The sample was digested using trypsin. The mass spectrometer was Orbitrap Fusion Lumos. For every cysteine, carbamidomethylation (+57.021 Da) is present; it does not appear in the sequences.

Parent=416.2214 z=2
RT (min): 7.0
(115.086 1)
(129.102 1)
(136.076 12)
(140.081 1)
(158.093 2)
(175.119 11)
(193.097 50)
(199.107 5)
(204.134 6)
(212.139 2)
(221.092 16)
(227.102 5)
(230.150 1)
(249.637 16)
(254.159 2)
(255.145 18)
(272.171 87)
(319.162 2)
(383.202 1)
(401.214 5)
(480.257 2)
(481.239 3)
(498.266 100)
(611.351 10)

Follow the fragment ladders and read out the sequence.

The precursor ion at m/z 416.2214 carries charge 2+, so its neutral mass is 830.428 Da.

y series, C-terminal end first, starting from the mass of water plus a proton (19.018):
y1 175.119: +156.101 = R
y2 272.171: +97.052 = P
y3 401.214: +129.043 = E
y4 498.266: +97.052 = P
y5 611.351: +113.085 = L/I
Delta (MH+ - last y): 220.08 = a gap that may be G + Y (this step gives no order)

The steps fix (220.08 Da)LPEPR, where a mass stands for residues that they leave open. Mass does not tell L from I, so L stands for either.

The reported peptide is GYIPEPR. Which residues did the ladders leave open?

The gap of 220.08 is GY, calculated 220.085.
Peptide mass: 830.429 Da (calculated).

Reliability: 99%
Peak labels: 498.266 y4, 272.171 y2, 193.097 a2, 255.145 y2-NH3, 221.092 b2, 249.637 y4^2, 136.076 Y immonium, 175.119 y1, 611.351 y5, 227.102 internal PE, 401.214 y3, 199.107 internal PE-CO, 481.239 y4-NH3, 158.093 y1-NH3, 254.159 y2-H2O, 480.257 y4-H2O, 383.202 y3-H2O